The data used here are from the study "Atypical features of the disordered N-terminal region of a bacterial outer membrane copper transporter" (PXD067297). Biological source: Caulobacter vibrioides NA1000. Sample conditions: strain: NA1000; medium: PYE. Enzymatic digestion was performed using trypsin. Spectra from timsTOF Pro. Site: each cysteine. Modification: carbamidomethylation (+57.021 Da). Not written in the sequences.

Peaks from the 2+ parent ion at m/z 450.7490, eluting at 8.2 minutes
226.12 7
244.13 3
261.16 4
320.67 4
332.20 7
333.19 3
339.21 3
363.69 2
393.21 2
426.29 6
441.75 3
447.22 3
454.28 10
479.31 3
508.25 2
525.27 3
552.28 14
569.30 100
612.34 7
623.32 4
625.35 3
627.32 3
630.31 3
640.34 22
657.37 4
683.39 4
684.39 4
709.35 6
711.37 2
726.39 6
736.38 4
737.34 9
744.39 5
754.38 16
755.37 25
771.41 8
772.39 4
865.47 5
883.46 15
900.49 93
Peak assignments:
- 261.16: y2
- 332.20: y3
- 447.22: y4
- 744.39: y7
- 454.28: b4
- 569.30: b5
- 640.34: b6
- 320.67: b6(2+)
- 754.38: b7
- 244.13: y2-NH3
- 363.69: y7-H2O(2+)
- 552.28: b5-NH3
- 736.38: b7-H2O
- 612.34: a6
- 726.39: a7
- 441.75: precursor-H2O(2+)
- 900.49: precursor
Candidate: RTPVDANK
Estimated probability: 99%
Could also be: -
Modified residues: none
Molecular formula: C37H65N13O13
Calculated mass: 899.4825 Da
Precursor error: +1.1 ppm
Cleavages seen: 5 of 7
From protein: Phenylpropionate dioxygenase ferredoxin reductase subunit (CCNA_03640, A0A0H3CFH7)
Position in protein: 392-399
Residues the ladder does not order: T2-V4